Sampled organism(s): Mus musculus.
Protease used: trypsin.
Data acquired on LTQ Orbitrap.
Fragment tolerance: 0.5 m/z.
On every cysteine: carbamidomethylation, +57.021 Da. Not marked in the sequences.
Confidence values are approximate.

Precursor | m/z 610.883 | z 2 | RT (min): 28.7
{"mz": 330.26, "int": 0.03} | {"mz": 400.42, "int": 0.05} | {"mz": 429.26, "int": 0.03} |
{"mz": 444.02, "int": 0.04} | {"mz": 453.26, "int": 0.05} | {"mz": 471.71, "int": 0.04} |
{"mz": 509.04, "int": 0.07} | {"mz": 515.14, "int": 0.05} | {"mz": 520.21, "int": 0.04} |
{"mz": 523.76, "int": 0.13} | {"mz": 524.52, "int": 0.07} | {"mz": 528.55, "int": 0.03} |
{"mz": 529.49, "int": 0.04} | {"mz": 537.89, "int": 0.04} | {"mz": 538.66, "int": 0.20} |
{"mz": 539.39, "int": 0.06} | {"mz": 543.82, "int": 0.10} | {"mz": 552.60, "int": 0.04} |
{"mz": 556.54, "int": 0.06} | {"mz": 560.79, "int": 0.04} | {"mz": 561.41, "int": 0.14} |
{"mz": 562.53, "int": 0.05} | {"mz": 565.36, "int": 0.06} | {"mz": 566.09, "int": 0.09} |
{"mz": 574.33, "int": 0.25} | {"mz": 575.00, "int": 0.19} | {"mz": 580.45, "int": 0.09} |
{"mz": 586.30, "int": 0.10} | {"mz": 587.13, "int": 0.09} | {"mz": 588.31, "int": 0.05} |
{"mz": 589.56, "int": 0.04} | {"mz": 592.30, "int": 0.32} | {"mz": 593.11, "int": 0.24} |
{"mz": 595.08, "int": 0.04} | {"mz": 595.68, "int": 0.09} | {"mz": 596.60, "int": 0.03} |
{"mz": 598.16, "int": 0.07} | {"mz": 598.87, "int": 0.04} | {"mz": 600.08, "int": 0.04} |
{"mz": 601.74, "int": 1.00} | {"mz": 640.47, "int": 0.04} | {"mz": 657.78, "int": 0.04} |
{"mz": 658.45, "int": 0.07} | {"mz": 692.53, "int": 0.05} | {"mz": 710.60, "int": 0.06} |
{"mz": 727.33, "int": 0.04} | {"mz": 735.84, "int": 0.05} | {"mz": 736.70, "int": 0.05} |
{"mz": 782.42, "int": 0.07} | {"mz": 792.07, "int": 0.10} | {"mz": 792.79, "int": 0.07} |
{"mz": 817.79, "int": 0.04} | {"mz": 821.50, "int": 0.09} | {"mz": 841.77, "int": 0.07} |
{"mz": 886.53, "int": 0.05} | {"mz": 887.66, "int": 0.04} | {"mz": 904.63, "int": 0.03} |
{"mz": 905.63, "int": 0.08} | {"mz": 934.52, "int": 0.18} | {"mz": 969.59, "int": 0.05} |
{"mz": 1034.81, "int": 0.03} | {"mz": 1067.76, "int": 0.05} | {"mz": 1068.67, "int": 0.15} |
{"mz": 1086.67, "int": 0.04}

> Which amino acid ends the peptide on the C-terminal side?
Lysine, symbol K.

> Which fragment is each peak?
{"y3": 400.42, "y4": 529.49, "y5": 658.45, "y7": 905.63, "y9 2+": 561.41, "b4": 429.26, "b6": 692.53, "b7": 821.50, "b8": 934.52, "b9": 1068.67, "y5-H2O": 640.47, "parent-H2O 2+": 601.74}

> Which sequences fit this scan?
  VSELK[Label:13C(6)]EELK[Label:13C(6)]K[Label:13C(6)], 0.99